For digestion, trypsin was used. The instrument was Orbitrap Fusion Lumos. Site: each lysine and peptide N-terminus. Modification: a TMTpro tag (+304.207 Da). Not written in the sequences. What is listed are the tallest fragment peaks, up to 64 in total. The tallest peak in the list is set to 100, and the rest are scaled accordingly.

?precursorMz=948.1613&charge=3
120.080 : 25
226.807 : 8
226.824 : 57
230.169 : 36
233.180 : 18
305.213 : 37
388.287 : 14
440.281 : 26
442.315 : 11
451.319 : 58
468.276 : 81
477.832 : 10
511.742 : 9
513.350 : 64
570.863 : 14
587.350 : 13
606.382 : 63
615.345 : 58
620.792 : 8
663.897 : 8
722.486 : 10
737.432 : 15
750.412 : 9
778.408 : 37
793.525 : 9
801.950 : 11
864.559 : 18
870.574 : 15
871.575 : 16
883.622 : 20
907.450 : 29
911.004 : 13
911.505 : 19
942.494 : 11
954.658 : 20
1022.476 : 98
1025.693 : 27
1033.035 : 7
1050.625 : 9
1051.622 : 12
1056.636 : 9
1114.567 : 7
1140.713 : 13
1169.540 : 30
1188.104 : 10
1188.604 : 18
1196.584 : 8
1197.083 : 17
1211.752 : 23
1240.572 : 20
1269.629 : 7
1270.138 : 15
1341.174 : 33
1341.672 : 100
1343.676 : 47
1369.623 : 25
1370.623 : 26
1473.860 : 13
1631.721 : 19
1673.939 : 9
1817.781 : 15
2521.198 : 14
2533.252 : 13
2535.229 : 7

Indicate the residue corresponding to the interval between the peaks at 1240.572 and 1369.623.
The residue matching the gap of 129.051 is glutamate (E), residue mass 129.043.

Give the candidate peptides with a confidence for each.
YFYEDFAEFDADAAKK
Confidence: 99%

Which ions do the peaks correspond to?
120.080,immonium F
305.213,tag ion
440.281,a1
442.315,y2^2
451.319,y1
468.276,b1
477.832,y3^2
513.350,y4^2
570.863,y5^2
587.350,a2
606.382,y6^2
615.345,b2
663.897,y7^2
737.432,y8^2
750.412,a3
778.408,b3
801.950,y9^2
883.622,y2
907.450,b4
911.004,y11^2
911.505,y11^2 13C
942.494,precursor-NH3^3
954.658,y3
1022.476,b5
1025.693,y4
1033.035,y13^2
1114.567,y14^2
1140.713,y5
1169.540,b6
1188.104,y15^2
1188.604,y15^2 13C
1196.584,b15^2
1197.083,b15^2 13C
1211.752,y6
1240.572,b7
1369.623,b8
1370.623,b8 13C
1473.860,y8
1631.721,b10
1673.939,y10
1817.781,b12

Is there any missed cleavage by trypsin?
The enzyme failed to cut after K15, giving a count of 1.